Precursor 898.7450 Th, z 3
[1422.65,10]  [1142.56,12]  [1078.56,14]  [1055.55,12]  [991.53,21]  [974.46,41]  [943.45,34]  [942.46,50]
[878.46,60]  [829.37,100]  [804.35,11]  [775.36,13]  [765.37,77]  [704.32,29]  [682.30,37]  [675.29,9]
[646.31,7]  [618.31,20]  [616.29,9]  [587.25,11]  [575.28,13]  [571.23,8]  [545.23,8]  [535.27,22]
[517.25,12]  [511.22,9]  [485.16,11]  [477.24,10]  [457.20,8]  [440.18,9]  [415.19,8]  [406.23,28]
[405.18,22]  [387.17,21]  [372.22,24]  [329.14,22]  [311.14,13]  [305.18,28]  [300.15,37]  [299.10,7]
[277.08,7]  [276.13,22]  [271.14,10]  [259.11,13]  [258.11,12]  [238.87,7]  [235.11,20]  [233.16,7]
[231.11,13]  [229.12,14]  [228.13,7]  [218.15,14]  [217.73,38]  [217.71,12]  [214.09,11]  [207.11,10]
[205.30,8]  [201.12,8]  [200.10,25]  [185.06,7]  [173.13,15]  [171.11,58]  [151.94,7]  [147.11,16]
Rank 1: AVEFQEAQAYADDNSLLFM[Oxidation]ETSAK - 0.99
PTMs: oxidation on M19
Chemical formula: C117H176N28O43S
Backbone bonds with an ion: 16 of 23
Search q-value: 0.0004
Measured neutral mass: 2693.213 Da
Order not fixed by the main ion series: A1-V2, F4-Q5, Q8-A9, Y10-N14
Identified fragments: {"y1": 147.11, "b2": 171.11, "internal AQ": 200.10, "y2-NH3": 201.12, "internal AY-CO": 207.11, "y2": 218.15, "internal VE": 229.12, "internal AY": 235.11, "internal AQA": 271.14, "internal FQ": 276.13, "internal M[Oxidation]E": 277.08, "b3": 300.15, "y3": 305.18, "internal QEA-H2O": 311.14, "internal QEA": 329.14, "internal EFQ-H2O": 387.17, "internal EFQ": 405.18, "y4": 406.23, "y7^2+": 415.19, "internal QEAQ": 457.20, "y5-H2O": 517.25, "y5": 535.27, "b5": 575.28, "y6-CH4SO": 618.31, "y6": 682.30, "b6": 704.32, "y7-CH4SO": 765.37, "b7": 775.36, "y7": 829.37, "y8-CH4SO": 878.46, "y8": 942.46, "b9": 974.46, "y9": 1055.55, "y10": 1142.56}

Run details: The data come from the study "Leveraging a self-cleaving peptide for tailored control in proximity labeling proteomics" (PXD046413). The sample originates from Homo sapiens. Conditions of this sample: material: cells; extract: streptavidin pull-down of biotinylated proteins. Digestion of the proteins employed trypsin. Instrument for these spectra: Q Exactive HF. Fragment m/z values are singly charged equivalents where a charge could be assigned, and as recorded otherwise.